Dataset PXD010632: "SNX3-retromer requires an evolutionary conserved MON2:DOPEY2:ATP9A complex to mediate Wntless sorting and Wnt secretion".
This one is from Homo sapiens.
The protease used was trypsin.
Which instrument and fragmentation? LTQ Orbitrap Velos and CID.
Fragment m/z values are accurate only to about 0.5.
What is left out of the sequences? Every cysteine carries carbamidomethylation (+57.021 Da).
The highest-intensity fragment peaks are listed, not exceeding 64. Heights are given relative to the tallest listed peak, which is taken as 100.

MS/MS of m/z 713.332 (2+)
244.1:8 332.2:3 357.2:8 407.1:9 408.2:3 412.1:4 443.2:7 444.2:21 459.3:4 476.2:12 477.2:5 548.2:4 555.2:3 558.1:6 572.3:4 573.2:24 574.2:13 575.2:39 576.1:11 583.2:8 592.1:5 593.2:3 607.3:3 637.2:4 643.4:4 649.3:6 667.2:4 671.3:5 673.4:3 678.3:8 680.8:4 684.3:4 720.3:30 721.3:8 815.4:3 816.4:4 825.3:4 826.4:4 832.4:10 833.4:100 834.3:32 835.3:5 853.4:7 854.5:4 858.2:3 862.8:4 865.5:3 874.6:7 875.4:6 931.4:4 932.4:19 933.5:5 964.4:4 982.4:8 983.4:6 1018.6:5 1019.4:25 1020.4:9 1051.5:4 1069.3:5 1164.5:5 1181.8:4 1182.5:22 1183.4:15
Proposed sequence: DQYSVIFESGDR[Label:13C(6)15N(4)] [99%]
Mods: a heavy SILAC label on R12 | Elemental formula: C55[13C]6H90N12[15N]4O23 | Calculated mass: 1424.6447 Da | Source protein: Eukaryotic translation initiation factor 3 subunit B (EIF3B, P55884) | Taxon: Homo sapiens | Neutral mass: 1424.649 Da | Order not fixed by the main ion series: D1-Q2, G10-R12
Labelled peaks: 244.1 -> b2, 357.2 -> y3, 407.1 -> b3, 408.2 -> b3 isotope, 444.2 -> y4, 476.2 -> b4-H2O, 555.2 -> y5-H2O, 573.2 -> y5, 575.2 -> b5-H2O, 593.2 -> b5, 678.3 -> a6, 720.3 -> y6, 721.3 -> y6 isotope, 815.4 -> y7-H2O, 816.4 -> y7-NH3, 825.3 -> a7, 833.4 -> y7, 834.3 -> y7 isotope, 853.4 -> b7, 854.5 -> b7 isotope, 932.4 -> y8, 933.5 -> y8 isotope, 964.4 -> b8-H2O, 982.4 -> b8, 983.4 -> b8 isotope, 1019.4 -> y9, 1020.4 -> y9 isotope, 1051.5 -> b9-H2O, 1164.5 -> y10-H2O, 1182.5 -> y10, 1183.4 -> y10 isotope